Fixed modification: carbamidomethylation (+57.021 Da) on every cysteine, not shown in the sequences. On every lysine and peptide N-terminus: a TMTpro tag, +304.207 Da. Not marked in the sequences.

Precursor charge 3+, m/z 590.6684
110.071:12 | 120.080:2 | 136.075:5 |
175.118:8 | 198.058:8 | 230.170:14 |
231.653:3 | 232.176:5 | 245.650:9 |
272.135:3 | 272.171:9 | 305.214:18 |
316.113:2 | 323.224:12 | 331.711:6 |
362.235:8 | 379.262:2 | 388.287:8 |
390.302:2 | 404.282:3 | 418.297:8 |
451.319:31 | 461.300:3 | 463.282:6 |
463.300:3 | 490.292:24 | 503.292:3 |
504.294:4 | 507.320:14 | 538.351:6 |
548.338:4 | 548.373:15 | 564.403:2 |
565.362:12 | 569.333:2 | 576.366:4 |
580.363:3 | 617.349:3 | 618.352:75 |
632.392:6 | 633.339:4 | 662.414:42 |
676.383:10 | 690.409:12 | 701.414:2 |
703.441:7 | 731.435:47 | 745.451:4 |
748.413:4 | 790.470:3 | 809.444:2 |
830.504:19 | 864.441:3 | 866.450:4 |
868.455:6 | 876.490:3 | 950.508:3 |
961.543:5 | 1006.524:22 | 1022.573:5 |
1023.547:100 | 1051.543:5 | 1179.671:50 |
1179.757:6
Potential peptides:
1) GQQLVMM(+15.99)PNK (98%)
Mods: oxidation on M7
Formula: C64[13C]14H134N16[15N]4O21S2
Theoretical neutral mass: 1768.9825 Da
Precursor mass error: +0.5 ppm
Intensity explained: 42%
Cleavages seen: 9 of 9
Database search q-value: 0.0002
Observed mass: 1768.983 Da
Residues the ladder does not order: none
What each peak is: y1 +K 451.319, y2 +N 565.362, y3 +P 662.414, y3++ 331.711, y4 +M(+15.99) 809.444, b1 +G 362.235, b2 +Q 490.292, b3 +Q 618.352, b4 +L 731.435, b5 +V 830.504, b6 +M 961.543, y2-NH3 548.338, y4-CH4SO 745.451, y5-CH4SO 876.490, a4 703.441, parent-CH4SO+++ 569.333, cleaved tag 305.214

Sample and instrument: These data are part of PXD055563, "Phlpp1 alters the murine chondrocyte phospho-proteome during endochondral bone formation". The origin of the sample is Mus musculus. Conditions of this sample: material: chondrocytes; extract: total protein (unenriched); fraction: 11. The digestion used trypsin. The mass spectrometer was Orbitrap Fusion Lumos.